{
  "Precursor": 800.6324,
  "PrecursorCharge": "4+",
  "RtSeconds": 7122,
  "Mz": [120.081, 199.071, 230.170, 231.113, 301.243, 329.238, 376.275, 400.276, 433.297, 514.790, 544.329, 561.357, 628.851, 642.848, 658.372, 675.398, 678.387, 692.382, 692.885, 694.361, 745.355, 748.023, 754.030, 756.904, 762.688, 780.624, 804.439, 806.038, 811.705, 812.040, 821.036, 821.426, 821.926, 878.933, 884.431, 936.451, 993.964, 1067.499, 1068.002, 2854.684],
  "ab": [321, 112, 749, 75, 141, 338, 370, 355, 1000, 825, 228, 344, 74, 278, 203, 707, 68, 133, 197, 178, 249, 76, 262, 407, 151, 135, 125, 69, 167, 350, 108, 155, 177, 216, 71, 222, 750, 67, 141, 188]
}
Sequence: [TMT6plex]-VAPYRPDQQVEEDDDFM[Oxidation]DENQGK[TMT6plex] (0.90)
Modified residues: a TMT 6/10/11-plex tag on the N-terminus, oxidation on M17 and a TMT 6/10/11-plex tag on K23; Mass error: +5.9 ppm; Intensity explained: 78%; Backbone bonds with an ion: 16 of 22; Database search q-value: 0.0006; Measured neutral mass: 3198.500 Da; Stretches of unproven order: P3-D7, M17-D18
Peak labels:
- y2, 433.297
- b7 2+, 514.790
- b15 2+, 993.964
- intact tag, 230.170
- y4, 675.398
- b11 2+, 756.904
- y1, 376.275
- b2, 400.276
- y3, 561.357
- b1, 329.238
- imm. F, 120.081
- b9 2+, 642.848
- y3-NH3, 544.329
- b14 2+, 936.451
- b13 2+, 878.933
- y4-NH3, 658.372
- b10 2+ M+1, 692.885
- b12 2+ M+1, 821.926
- b12 2+, 821.426
- a1, 301.243
- b16 2+ M+1, 1068.002
- b10 2+, 692.382
- y5, 804.439
- b16 2+, 1067.499

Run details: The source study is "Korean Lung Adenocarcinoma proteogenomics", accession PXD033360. The sample was obtained from Homo sapiens. Sample details: material: lung tissue; clinical group: never-smoker lung adenocarcinoma without EGFR or ALK alteration; extract: tryptic peptides, high-pH reversed-phase fraction, global proteome; fraction: 15. Digested with trypsin. The mass spectrometer used was Q Exactive, with HCD as the fragmentation method.